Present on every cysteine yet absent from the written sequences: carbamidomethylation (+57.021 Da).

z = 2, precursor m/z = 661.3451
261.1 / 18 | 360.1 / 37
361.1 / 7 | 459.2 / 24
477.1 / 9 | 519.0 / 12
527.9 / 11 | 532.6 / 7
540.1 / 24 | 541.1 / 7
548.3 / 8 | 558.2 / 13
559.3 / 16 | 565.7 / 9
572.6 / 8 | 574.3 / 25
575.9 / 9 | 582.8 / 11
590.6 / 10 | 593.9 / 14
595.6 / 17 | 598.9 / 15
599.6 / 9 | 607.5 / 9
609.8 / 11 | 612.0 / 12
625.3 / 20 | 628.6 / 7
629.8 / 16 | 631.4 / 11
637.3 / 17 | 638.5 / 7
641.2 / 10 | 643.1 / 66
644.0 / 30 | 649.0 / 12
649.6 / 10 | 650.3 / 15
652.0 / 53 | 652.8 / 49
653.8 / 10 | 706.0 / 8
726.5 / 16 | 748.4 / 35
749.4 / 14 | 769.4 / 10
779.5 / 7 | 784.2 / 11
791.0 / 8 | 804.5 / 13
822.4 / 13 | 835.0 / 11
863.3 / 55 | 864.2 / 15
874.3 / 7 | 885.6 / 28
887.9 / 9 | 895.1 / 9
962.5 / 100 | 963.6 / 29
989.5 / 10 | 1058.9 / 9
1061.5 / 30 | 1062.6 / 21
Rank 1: M[Oxidation]LVVDPYNNLK, high
Modified residues: oxidation on M1 | Chemical formula: C59H96N14O18S | Precursor error: +0.7 ppm | Cleavages seen: 4 of 10 | Protein's organism: Ceratopteris richardii | Neutral mass: 1320.676 Da | Order taken from the database: M1-L2, P6-K11
Peak identities: 748.4 -> y6; 863.3 -> y7; 962.5 -> y8; 1061.5 -> y9; 261.1 -> b2; 360.1 -> b3; 459.2 -> b4; 574.3 -> b5; 652.0 -> precursor-H2O++; 361.1 -> b3 13C; 749.4 -> y6 13C; 864.2 -> y7 13C; 963.6 -> y8 13C; 1062.6 -> y9 13C

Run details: The material is from Ceratopteris richardii. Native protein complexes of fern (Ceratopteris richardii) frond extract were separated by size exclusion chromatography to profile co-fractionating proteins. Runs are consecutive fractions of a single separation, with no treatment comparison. The protease used was trypsin. Mass spectrometer used: Orbitrap Fusion. Fragment masses are of low resolution, good to about 0.5 m/z.